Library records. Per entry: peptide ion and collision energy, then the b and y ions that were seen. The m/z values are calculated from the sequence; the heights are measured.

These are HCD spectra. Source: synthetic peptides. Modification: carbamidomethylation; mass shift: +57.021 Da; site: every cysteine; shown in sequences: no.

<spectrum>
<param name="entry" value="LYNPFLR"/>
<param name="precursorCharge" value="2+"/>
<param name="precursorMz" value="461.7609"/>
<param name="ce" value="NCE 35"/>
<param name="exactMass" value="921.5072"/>
<mass_to_charge>175.119 266.666 277.155 288.203 391.198 435.271 532.324 646.367 809.430</mass_to_charge>
<rel>21 12 19 7 2 9 93 100 30</rel>
<label>"y1" "y4^2" "b2" "y2" "b3" "y3" "y4" "y5" "y6"</label>
</spectrum>

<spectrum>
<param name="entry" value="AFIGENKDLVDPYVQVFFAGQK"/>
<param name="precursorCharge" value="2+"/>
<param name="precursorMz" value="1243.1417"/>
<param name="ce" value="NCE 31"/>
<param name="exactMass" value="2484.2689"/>
<mass_to_charge>147.113 219.113 275.171 332.193 389.218 403.230 518.261 550.298 632.304 650.333 697.367 731.864 760.399 781.398 796.435 845.428 875.426 894.962 924.494 984.515 988.510 1023.562 1077.549 1087.578 1134.089 1186.625 1202.605 1283.678 1398.705 1462.721 1561.790 1610.858 1689.848 1725.885 1788.917</mass_to_charge>
<rel>8 23 6 47 6 41 8 46 9 5 48 5 10 4 23 5 30 3 28 9 24 11 3 32 4 9 59 100 37 7 8 9 3 12 4</rel>
<label>"y1" "b2" "y2" "y3" "b4" "y4" "b5" "y5" "b6" "b12^2" "y6" "b13^2" "b7" "b14^2" "y7" "b15^2" "b8" "b16^2" "y8" "y17^2" "b9" "y9" "y19^2" "b10" "y20^2" "y10" "b11" "y11" "y12" "b13" "b14" "y14" "b15" "y15" "b16"</label>
</spectrum>

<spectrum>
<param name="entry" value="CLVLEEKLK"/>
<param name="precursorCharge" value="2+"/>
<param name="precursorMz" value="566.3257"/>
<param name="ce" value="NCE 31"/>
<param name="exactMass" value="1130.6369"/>
<mass_to_charge>147.113 260.197 274.122 373.190 380.234 388.292 429.768 486.274 517.334 615.317 646.377 744.360 759.461 858.529 971.614 985.539</mass_to_charge>
<rel>13 8 72 37 2 8 2 1 13 3 27 1 77 100 8 4</rel>
<label>"y1" "y2" "b2" "b3" "y6^2" "y3" "y7^2" "b4" "y4" "b5" "y5" "b6" "y6" "y7" "y8" "b8"</label>
</spectrum>